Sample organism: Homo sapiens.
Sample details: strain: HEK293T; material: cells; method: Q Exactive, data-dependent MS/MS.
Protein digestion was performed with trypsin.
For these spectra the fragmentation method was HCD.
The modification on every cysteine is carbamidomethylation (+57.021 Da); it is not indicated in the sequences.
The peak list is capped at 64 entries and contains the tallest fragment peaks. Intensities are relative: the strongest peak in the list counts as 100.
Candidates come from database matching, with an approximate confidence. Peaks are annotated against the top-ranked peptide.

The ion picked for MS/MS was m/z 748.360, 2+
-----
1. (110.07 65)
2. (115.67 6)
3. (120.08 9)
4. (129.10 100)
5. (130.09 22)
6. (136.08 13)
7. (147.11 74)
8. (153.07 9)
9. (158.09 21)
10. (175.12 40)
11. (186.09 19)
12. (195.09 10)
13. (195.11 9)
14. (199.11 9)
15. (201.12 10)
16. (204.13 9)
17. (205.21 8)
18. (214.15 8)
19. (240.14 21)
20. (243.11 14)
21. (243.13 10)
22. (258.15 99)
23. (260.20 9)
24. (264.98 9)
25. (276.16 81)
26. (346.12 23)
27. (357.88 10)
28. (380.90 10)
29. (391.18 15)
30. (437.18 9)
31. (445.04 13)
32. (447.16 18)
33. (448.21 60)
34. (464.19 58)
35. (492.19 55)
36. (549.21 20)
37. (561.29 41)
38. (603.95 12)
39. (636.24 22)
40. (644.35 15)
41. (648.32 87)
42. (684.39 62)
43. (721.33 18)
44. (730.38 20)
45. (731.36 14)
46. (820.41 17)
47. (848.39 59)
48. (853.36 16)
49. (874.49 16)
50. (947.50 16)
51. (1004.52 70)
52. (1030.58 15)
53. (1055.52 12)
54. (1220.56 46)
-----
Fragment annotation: 110.07 = immonium H, 129.10 = y1-H2O, 130.09 = y1-NH3, 147.11 = y1, 195.09 = int(HG), 201.12 = int(SL), 258.15 = y2-H2O, 276.16 = y2, 391.18 = y3, 448.21 = y4, 464.19 = a4, 492.19 = b4, 549.21 = b5, 561.29 = y5, 636.24 = b6, 648.32 = y6, 848.39 = b8, 947.50 = y9, 1220.56 = b12
Call: (-17.03)-QENHGSLVSLGDEK
Estimated confidence: 0.99
PTMs: cyclisation to pyroglutamate on the N-terminus | Calculated mass: 1494.6951 Da | Matched intensity: 61% | Bond coverage: 9 of 13 | Protein: Zinc finger protein with KRAB and SCAN domains 3 (ZKSCAN3, Q9BRR0) | Residues: 243-256 | Observed mass: 1494.705 Da | Order not fixed by the main ion series: Q1-H4, L7-V8